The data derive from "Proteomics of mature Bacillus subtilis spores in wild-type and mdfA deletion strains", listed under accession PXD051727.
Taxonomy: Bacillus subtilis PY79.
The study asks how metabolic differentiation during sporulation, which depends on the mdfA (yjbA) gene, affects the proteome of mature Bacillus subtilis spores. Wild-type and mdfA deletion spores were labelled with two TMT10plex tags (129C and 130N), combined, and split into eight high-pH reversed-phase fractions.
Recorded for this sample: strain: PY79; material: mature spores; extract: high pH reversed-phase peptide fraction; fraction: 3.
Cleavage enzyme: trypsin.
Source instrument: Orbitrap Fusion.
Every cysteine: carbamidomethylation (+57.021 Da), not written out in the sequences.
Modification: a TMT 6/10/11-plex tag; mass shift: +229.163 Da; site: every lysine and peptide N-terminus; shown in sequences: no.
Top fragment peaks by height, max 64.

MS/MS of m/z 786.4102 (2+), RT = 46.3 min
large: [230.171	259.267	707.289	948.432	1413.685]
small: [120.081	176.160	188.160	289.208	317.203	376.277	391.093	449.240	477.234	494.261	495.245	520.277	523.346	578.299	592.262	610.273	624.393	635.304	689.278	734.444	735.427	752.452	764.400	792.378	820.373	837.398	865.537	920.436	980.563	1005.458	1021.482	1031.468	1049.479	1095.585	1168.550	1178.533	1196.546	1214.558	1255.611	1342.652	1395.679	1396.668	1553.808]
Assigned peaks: y1 +K = 376.277, y2 +F = 523.346, y3 +T = 624.393, y4 +Q = 752.452, y5 +I = 865.537, y6 +D = 980.563, y7 +D = 1095.585, y8 +C = 1255.611, b1 +S = 317.203, b2 +C = 477.234, b3 +D = 592.262, b4 +D = 707.289, b5 +I = 820.373, b6 +Q = 948.432, b7 +T = 1049.479, b8 +F = 1196.546, y4-H2O = 734.444, y4-NH3 = 735.427, b4-H2O = 689.278, b7-H2O = 1031.468, b8-H2O = 1178.533, a1 = 289.208, a2 = 449.240, a5 = 792.378, a6 = 920.436, a7 = 1021.482, a8 = 1168.550, int CDD = 391.093, Imm-F = 120.081, intact tag = 230.171
Likeliest peptide: SCDDIQTFK (99%)
PTMs: only the fixed ones; Calculated mass: 1570.8067 Da; Precursor mass error: -0.5 ppm; Explained intensity: 57%; Cleavages seen: 8 of 8; Protein match: Glutamine synthetase (glnA, P12425); Neutral mass: 1570.806 Da; Order not shown by the fragments: none